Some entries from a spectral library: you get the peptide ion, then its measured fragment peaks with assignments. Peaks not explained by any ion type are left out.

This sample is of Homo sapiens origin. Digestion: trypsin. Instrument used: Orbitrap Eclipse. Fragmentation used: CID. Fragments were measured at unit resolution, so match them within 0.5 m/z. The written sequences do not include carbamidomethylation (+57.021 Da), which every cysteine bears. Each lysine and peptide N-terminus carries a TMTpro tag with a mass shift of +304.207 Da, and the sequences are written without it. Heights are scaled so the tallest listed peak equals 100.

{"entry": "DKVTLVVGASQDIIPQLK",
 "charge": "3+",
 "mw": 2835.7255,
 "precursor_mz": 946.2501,
 "peak_list": [[451.4, 4, "y1"], [564.4, 2, "y2"], [632.9, 4, "b6++"], [682.5, 7, "b7++"], [711.2, 2, "b8++"], [746.7, 5, "b9++"], [789.5, 59, "y4"], [790.5, 21, "y4 M+1"], [854.2, 4, "b11++"], [902.5, 7, "y5"], [903.6, 4, "y5 M+1"], [911.7, 18, "b12++"], [968.2, 29, "b13++"], [1015.7, 5, "y6"], [1016.6, 2, "y6 M+1"], [1024.8, 100, "b14++"], [1130.6, 3, "y7"], [1131.7, 2, "y7 M+1"], [1193.9, 6, "b17++"]]}
Confidence in the match: 0.99

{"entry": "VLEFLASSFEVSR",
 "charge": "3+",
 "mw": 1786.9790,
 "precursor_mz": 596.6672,
 "peak_list": [[262.2, 11, "y2"], [361.3, 11, "y3"], [397.4, 16, "y7-H2O++ or b4++"], [432.9, 9, "y8-H2O++"], [453.9, 77, "b5++"], [489.5, 100, "b6++ or a2"], [490.3, 33, "y4"], [491.3, 7, "y4 M+1"], [498.6, 10, "y9++"], [532.8, 28, "b7++"], [567.5, 74, "b8-H2O++"], [576.5, 11, "b8++"], [637.4, 48, "y5"], [638.4, 15, "y5 M+1"], [641.0, 43, "b9-H2O++"], [646.4, 16, "b3"], [647.4, 7, "b3 M+1"], [714.6, 26, "b10++"], [724.4, 26, "y6"], [725.5, 13, "y6 M+1"], [764.2, 54, "b11++"], [793.5, 35, "b4"], [794.5, 15, "b4 M+1"], [807.7, 35, "b12++"], [811.5, 45, "y7"], [812.5, 13, "y7 M+1"], [864.4, 12, "y8-H2O"], [882.5, 28, "y8"], [883.5, 11, "y8 M+1"], [906.6, 10, "b5"], [977.6, 6, "b6"]]}
Confidence in the match: 0.99

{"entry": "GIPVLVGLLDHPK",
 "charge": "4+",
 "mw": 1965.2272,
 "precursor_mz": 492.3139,
 "peak_list": [[392.9, 32, "b5++"], [395.1, 17, "y8+++"], [400.9, 17, "y4++"], [432.9, 18, "y9+++"], [442.5, 42, "b6++"], [451.4, 3, "y1"], [470.7, 15, "b7++"], [475.3, 20, "b2"], [476.3, 5, "b2 M+1"], [514.1, 16, "y6++"], [527.6, 12, "b8++"], [542.5, 100, "y7++"], [584.1, 14, "b9++"], [592.1, 41, "y8++"], [648.7, 25, "y9++"], [671.5, 15, "b4"], [672.4, 6, "b4 M+1"], [784.5, 11, "b5"], [785.5, 5, "b5 M+1"]]}
Confidence in the match: 0.99